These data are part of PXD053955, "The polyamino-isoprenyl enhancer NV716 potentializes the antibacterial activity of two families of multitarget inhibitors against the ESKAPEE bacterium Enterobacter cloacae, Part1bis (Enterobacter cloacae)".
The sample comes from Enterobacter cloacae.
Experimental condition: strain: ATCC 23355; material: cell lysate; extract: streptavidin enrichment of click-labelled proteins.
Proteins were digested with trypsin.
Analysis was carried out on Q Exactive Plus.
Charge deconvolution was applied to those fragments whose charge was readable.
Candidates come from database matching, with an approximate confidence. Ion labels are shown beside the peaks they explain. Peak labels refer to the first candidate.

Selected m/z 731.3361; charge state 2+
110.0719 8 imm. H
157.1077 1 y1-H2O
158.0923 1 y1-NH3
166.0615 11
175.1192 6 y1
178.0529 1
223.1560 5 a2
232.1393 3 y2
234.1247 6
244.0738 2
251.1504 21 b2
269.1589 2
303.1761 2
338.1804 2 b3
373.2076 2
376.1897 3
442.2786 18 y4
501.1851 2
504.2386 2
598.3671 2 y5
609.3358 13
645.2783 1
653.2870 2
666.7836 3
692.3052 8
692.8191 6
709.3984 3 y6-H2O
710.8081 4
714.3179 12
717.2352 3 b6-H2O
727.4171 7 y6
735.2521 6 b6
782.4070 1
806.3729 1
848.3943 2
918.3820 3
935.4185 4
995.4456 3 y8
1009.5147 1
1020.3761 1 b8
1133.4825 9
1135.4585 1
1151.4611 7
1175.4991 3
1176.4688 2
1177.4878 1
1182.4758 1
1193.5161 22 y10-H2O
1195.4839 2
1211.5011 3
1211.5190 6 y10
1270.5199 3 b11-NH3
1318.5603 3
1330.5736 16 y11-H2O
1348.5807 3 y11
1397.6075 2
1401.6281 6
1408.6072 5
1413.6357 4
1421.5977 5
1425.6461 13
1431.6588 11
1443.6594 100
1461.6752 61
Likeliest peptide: IHSEEDERPIGR plus an aluminium ion in place of three protons (+23.958 Da), site not determined
Reliability: probable, 90%
From protein: DNA-directed RNA polymerase subunit alpha (rpoA, A0A094ZRS5)
Position in protein: 159-170
Observed mass: 1460.658 Da